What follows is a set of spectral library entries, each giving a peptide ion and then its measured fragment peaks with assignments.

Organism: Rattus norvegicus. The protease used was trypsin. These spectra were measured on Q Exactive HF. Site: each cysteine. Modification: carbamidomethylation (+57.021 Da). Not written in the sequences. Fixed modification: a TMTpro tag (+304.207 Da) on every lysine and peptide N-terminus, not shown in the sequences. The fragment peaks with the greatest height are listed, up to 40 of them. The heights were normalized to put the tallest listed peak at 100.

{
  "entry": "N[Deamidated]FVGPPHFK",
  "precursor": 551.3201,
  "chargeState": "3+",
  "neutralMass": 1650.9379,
  "productMz": [110.071,120.081,136.076,155.082,207.124,230.170,233.180,235.119,305.215,323.225,388.289,420.242,451.320,567.310,598.389,638.385,666.379,695.405,723.400,735.448,745.433,774.433,820.452,832.501,841.483,929.553,986.575,1026.570,1054.565,1072.576,1077.594,1085.643,1232.713,1331.672,1331.750,1337.693,1341.705,1491.810,1496.826,1651.945],
  "int": [14,8,2,4,4,6,2,5,7,5,3,24,28,40,42,3,5,4,100,32,3,3,3,35,4,16,11,8,7,4,3,3,6,5,9,2,7,8,17,12],
  "annotation": ["imm(H)","imm(F)","","int(GP)","int(PH-CO)","","","int(PH)","intact tag","","","b1","y1","b2","y2","a3","b3","a4","b4","y3","","","b5","y4","","y5","y6","a7","b7","","","y7","y8","","","","","","","precursor"]
}
Est. probability: 99%